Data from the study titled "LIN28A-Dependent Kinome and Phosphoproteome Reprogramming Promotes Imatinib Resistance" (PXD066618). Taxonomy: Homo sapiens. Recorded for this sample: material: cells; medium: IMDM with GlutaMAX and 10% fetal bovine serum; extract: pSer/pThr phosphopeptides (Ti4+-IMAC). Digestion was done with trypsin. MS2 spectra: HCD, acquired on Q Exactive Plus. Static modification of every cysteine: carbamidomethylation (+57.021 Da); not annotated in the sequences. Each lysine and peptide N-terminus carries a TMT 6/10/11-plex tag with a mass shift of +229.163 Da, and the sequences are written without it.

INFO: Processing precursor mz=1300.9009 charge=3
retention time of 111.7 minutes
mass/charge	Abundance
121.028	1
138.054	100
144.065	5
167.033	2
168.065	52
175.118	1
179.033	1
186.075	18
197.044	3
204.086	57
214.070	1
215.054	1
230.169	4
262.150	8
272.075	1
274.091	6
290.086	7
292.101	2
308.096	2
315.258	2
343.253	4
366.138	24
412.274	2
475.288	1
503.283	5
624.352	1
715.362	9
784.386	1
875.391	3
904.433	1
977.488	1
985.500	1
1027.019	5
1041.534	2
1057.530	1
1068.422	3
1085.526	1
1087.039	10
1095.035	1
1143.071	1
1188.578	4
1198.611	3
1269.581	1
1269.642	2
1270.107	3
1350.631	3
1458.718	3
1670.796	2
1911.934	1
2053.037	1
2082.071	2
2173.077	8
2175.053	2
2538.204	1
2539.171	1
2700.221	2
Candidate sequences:
- LCPDCPLLAPLNDSR, glycosylated (about 1931 Da of glycan, composition uncertain), fairly confident
Neutral mass: 3899.681 Da
Fragment matches:
| m/z | ion |
|---|---|
| 138.054 | HexNAc fragment oxonium |
| 144.065 | HexNAc fragment oxonium |
| 168.065 | HexNAc-2H2O oxonium |
| 175.118 | y1 |
| 186.075 | HexNAc-H2O oxonium |
| 204.086 | HexNAc oxonium |
| 230.169 | tag ion |
| 262.150 | y2 |
| 315.258 | a1 |
| 343.253 | b1 |
| 366.138 | HexHexNAc oxonium |
| 475.288 | a2 |
| 503.283 | b2 |
| 715.362 | b4 |
| 875.391 | b5 |
| 985.500 | Y0²⁺ |
| 1057.530 | a7 |
| 1085.526 | b7 |
| 1087.039 | Y1²⁺ |
| 1188.578 | Y2²⁺ |
| 1198.611 | b8 |
| 1269.642 | b9 |
| 1350.631 | Y4²⁺ |
| 2173.077 | Y1 |
| 2538.204 | Y3 |